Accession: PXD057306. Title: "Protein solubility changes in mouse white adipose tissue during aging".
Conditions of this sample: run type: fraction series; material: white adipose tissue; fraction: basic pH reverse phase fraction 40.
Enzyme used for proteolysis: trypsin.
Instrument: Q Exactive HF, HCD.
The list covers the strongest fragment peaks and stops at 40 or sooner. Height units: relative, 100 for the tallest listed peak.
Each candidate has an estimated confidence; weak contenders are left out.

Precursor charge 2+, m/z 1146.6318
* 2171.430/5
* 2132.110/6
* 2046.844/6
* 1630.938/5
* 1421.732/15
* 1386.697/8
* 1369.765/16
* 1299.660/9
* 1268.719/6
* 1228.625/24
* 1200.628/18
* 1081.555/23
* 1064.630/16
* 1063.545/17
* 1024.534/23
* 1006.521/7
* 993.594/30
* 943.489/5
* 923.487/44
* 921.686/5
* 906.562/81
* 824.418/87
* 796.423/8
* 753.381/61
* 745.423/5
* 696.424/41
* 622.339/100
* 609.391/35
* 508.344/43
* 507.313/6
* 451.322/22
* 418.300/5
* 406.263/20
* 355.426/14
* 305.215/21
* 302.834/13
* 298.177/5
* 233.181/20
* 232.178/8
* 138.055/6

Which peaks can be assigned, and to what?
451.322 y1 +K[TMTpro] | 508.344 y2 +G | 609.391 y3 +T | 696.424 y4 +S | 906.562 y6 +PL | 993.594 y7 +S | 1064.630 y8 +A | 1268.719 y10 +GF | 1369.765 y11 +T | 406.263 b1 +[TMTpro]-T | 507.313 b2 +T | 622.339 b3 +D | 753.381 b4 +M | 824.418 b5 +A | 923.487 b6 +V | 1024.534 b7 +T | 1081.555 b8 +G | 1228.625 b9 +F | 1299.660 b10 +A | 1386.697 b11 +S | 1006.521 b7-18 | 1063.545 b8-18 | 796.423 a5 | 1200.628 a9 | 298.177 internal SPL | 305.215 whole tag

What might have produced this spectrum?
- [TMTpro]-TTDMAVTGFASPLSTGK[TMTpro] (99%)

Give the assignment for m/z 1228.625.
At m/z 1228.625: b9, corresponding to the first 9 residues (TTDMAVTGF), charge 1+.

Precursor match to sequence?
Since the calculated m/z is 1146.6237, the error works out to +7.1 ppm.